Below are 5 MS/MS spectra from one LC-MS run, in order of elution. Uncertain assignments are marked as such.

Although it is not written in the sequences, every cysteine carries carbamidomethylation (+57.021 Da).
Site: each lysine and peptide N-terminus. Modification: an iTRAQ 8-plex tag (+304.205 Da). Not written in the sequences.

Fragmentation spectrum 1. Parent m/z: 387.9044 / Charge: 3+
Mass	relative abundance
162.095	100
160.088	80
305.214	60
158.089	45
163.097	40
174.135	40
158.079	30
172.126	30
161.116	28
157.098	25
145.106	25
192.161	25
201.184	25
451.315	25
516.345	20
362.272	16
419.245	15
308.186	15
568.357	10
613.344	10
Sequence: unidentified

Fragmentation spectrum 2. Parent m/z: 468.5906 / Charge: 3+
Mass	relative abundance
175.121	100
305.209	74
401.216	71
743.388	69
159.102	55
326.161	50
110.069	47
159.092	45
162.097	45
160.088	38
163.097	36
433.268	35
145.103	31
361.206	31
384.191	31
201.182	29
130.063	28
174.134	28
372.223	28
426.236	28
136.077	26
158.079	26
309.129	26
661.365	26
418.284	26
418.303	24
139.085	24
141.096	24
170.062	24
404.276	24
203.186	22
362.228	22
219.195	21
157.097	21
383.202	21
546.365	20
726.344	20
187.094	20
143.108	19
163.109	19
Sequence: QLDWRPER
Estimated probability: 0.55
Other possibilities: none of these (0.45)
Identified fragments:
mz,ion
159.092,imm. W
175.121,y1
383.202,y3-H2O
384.191,y3-NH3
401.216,y3
433.268,b1
546.365,b2
743.388,y5

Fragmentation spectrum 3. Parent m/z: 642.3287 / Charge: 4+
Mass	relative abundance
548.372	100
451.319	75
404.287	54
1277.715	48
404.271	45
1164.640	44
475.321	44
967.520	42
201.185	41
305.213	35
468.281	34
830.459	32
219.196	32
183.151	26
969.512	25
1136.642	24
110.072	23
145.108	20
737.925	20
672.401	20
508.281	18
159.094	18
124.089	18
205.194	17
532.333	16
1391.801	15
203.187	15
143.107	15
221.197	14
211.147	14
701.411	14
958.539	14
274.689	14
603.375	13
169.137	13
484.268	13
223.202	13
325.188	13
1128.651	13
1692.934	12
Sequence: VAGASFTQGISMEAMSENK
Estimated probability: 0.65
Other possibilities: none of these (0.35)
Identified fragments:
mz,ion
305.213,intact tag
404.287,b1
451.319,y1
475.321,b2
532.333,b3
603.375,b4
672.401,b5-H2O

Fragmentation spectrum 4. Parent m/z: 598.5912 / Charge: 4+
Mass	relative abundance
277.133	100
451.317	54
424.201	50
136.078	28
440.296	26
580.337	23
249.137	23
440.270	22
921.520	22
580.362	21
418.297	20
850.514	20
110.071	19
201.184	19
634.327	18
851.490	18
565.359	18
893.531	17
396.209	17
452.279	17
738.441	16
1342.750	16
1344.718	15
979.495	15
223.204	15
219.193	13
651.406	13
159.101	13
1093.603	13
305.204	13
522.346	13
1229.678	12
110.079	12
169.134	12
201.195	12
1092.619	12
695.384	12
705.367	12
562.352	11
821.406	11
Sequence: unassigned

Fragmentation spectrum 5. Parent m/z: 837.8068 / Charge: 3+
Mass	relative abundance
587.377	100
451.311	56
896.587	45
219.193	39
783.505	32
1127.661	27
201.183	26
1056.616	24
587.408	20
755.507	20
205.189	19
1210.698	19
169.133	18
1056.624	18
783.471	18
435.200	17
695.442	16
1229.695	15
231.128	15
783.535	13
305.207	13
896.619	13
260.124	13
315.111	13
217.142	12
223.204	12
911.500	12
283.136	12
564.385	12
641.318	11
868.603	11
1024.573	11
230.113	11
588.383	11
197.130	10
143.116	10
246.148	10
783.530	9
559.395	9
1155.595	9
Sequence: no reliable match

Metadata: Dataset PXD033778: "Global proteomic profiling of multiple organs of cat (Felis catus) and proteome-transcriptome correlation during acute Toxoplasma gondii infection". Organism: Felis catus. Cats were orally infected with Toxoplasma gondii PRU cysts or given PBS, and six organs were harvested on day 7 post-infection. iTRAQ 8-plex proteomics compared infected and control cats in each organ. Sample details: time: 7 days post-infection. Proteolysis was carried out with trypsin. For these measurements the instrument was TripleTOF 5600.